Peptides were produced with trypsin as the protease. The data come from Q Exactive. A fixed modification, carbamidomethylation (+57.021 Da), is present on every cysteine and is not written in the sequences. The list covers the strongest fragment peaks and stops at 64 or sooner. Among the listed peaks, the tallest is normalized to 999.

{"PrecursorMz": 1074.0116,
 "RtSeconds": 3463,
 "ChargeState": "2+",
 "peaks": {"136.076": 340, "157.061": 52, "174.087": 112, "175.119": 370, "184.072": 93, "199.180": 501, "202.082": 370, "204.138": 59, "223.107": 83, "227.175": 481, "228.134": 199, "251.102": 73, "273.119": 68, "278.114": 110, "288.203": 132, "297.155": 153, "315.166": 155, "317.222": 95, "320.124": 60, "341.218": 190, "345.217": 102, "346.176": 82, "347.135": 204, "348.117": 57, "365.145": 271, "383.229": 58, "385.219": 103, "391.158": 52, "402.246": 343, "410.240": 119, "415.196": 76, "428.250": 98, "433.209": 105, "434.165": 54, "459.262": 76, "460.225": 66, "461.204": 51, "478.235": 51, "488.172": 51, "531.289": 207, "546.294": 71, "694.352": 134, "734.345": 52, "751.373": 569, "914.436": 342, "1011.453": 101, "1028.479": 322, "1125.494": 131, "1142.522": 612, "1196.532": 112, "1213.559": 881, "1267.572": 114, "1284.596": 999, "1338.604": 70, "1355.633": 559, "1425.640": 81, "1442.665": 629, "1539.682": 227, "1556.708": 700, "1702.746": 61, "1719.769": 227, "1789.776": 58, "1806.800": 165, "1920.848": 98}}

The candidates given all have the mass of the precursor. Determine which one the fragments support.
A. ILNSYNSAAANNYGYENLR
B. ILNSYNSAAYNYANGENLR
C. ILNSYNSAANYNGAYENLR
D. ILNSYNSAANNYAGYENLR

Answer: A (ILNSYNSAAANNYGYENLR).

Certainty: 99%
Assignments: 175.119 -> y1 +R | 288.203 -> y2 +L | 402.246 -> y3 +N | 531.289 -> y4 +E | 694.352 -> y5 +Y | 751.373 -> y6 +G | 914.436 -> y7 +Y | 1028.479 -> y8 +N | 1142.522 -> y9 +N | 1213.559 -> y10 +A | 1284.596 -> y11 +A | 1355.633 -> y12 +A | 1442.665 -> y13 +S | 1556.708 -> y14 +N | 1719.769 -> y15 +Y | 1806.800 -> y16 +S | 1920.848 -> y17 +N | 227.175 -> b2 +IL | 341.218 -> b3 +N | 428.250 -> b4 +S | 385.219 -> y3-NH3 | 734.345 -> y6-NH3 | 1011.453 -> y8-NH3 | 1125.494 -> y9-NH3 | 1196.532 -> y10-NH3 | 1267.572 -> y11-NH3 | 1338.604 -> y12-NH3 | 1425.640 -> y13-NH3 | 1539.682 -> y14-NH3 | 1702.746 -> y15-NH3 | 1789.776 -> y16-NH3 | 410.240 -> b4-H2O | 199.180 -> a2 | 174.087 -> int(NS-CO) | 184.072 -> int(NS-H2O) | 202.082 -> int(NS) | 223.107 -> int(SY-CO) | 228.134 -> int(LN) | 251.102 -> int(SY) | 273.119 -> int(NSA) | 278.114 -> int(YN) | 297.155 -> int(LNS-H2O) | 315.166 -> int(LNS) | 347.135 -> int(NSY-H2O) | 365.145 -> int(NSY) | 136.076 -> Y immonium